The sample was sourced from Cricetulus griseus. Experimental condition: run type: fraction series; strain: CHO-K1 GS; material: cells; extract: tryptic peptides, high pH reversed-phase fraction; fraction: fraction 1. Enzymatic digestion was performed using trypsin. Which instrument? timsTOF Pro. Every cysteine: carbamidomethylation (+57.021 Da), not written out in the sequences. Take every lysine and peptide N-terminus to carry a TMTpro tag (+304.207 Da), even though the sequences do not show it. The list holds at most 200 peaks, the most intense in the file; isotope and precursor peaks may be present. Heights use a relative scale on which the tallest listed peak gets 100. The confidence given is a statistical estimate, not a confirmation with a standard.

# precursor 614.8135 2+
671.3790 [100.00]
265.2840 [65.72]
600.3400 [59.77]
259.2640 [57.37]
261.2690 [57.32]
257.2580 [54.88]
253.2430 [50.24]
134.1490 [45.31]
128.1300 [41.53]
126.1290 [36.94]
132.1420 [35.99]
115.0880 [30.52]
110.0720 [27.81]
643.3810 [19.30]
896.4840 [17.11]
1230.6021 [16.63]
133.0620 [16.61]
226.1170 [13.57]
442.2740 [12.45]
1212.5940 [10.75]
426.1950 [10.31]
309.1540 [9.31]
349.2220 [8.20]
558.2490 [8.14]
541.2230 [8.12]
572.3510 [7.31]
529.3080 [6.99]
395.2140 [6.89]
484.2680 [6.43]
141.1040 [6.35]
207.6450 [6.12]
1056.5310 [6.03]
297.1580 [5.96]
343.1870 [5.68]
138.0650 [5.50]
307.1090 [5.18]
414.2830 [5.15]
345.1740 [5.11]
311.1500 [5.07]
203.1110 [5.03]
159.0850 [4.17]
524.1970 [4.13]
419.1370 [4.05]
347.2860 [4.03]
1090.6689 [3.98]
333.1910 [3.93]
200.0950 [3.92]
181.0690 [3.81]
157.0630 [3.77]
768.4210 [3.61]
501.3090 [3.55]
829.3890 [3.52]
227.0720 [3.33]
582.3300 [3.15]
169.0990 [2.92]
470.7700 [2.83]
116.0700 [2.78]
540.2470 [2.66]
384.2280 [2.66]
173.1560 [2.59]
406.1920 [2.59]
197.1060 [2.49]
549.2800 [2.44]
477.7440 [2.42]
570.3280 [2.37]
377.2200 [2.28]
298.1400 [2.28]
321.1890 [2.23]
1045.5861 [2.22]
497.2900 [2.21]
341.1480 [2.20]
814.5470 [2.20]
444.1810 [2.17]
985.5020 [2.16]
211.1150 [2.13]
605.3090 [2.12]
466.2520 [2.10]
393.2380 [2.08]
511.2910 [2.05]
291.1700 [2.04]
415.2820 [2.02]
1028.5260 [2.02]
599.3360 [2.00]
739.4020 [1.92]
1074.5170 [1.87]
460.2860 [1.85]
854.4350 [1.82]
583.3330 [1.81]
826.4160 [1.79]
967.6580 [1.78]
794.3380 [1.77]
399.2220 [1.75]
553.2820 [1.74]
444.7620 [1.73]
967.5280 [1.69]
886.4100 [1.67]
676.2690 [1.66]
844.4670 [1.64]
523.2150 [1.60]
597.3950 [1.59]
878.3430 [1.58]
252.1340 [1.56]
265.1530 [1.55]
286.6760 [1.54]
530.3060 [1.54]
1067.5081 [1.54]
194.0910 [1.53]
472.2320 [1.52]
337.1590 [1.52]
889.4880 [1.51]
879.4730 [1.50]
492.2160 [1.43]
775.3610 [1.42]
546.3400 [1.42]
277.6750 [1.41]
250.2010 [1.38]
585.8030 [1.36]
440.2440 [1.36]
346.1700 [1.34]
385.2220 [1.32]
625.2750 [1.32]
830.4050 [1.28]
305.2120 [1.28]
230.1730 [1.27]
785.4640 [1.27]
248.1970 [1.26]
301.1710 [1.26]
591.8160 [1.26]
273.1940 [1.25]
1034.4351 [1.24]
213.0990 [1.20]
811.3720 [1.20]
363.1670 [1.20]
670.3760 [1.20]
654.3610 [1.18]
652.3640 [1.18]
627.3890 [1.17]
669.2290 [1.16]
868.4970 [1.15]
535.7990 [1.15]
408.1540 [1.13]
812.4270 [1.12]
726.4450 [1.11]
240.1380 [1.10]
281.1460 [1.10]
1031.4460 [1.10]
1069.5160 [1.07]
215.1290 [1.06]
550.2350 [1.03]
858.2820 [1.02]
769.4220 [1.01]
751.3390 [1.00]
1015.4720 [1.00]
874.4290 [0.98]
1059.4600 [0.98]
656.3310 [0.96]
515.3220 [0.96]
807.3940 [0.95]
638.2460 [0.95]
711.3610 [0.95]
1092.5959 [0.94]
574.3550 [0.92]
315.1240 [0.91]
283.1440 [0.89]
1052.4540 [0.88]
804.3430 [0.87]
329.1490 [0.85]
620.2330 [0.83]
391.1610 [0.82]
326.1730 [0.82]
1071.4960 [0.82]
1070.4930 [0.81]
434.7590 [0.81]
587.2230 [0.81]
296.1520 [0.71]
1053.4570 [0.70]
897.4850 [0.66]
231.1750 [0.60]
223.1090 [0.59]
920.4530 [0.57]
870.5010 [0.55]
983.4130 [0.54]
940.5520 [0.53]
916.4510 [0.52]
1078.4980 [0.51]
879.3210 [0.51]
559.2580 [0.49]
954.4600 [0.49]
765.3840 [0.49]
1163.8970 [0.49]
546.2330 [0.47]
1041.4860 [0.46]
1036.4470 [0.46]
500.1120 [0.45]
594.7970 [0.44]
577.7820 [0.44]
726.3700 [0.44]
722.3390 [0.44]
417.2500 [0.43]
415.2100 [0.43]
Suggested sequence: HSAAPQAEN (very high, 99%)
Mods: only the fixed ones | Theoretical neutral mass: 1227.6169 Da | Matched intensity: 42% | Order not fixed by the main ion series: E8-N9
Explained peaks: immonium H 110.0720, reporter ion 126.1290, reporter ion 128.1300, reporter ion 132.1420, reporter ion 134.1490, internal APQ 297.1580, intact tag 305.2120, y3-H2O 315.1240, a1 414.2830, internal PQAE 426.1950, b6-NH3^2 440.2440, b1 442.2740, y4-NH3 444.1810, b7^2 484.2680, a2 501.3090, b2-H2O 511.2910, b2 529.3080, y5-H2O 540.2470, y5-NH3 541.2230, y5 558.2490, a3 572.3510, b3-H2O 582.3300, b3-H2O iso1 583.3330, b3 600.3400, a4 643.3810, b4 671.3790, b5 768.4210, b5 iso1 769.4220, a6 868.4970, b6-NH3 879.4730, b6 896.4840, b6 iso1 897.4850, b7 967.5280